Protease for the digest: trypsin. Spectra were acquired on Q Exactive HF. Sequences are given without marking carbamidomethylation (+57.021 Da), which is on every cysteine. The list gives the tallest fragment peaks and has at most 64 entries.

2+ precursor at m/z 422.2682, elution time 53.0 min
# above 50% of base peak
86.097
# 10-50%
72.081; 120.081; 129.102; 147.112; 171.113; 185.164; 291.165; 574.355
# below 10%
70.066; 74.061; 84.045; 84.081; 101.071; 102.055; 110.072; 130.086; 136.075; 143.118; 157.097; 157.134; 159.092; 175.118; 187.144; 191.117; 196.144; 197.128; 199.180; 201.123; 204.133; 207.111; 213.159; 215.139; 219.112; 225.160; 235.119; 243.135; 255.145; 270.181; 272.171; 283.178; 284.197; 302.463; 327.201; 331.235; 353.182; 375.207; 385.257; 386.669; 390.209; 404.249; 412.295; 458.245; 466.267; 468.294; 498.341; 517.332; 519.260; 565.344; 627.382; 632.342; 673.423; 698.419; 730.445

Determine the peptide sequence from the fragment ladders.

The neutral mass is 842.522 Da for the 2+ precursor at m/z 422.2682.

The y series goes from the C-terminus, and its starting value is water plus a proton (19.018):
y1 147.112: +128.094 = K
y2 204.133: +57.021 = G
y3 291.165: +87.032 = S
y4 404.249: +113.084 = L/I
y5 517.332: +113.083 = L/I
y6 574.355: +57.023 = G
y7 673.423: +99.068 = V
y8 730.445: +57.022 = G
From the final y ion to the whole peptide (MH+): 113.08 = L/I

The b series is read from the N-terminus and starts from a proton (1.007):
b2 171.113: +170.106 = perhaps A + V, or G + L/I (order unknown)
b3 270.181: +99.068 = V
b4 327.201: +57.020 = G

The spectrum is assigned to LGVGLLSGK, calculated mass 842.523 Da. The masses do not tell L from I, so that choice is not read from the ladders.

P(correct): 99%
Interpreted peaks: 147.112: y1 +K | 204.133: y2 +G | 291.165: y3 +S | 404.249: y4 +L | 517.332: y5 +L | 574.355: y6 +G | 673.423: y7 +V | 730.445: y8 +G | 171.113: b2 +LG | 270.181: b3 +V | 327.201: b4 +G | 129.102: y1-H2O | 130.086: y1-NH3 | 143.118: a2 | 157.097: internal GV | 201.123: internal LS | 284.197: internal GLL | 72.081: imm V | 84.081: imm K-NH3 | 86.097: imm L/I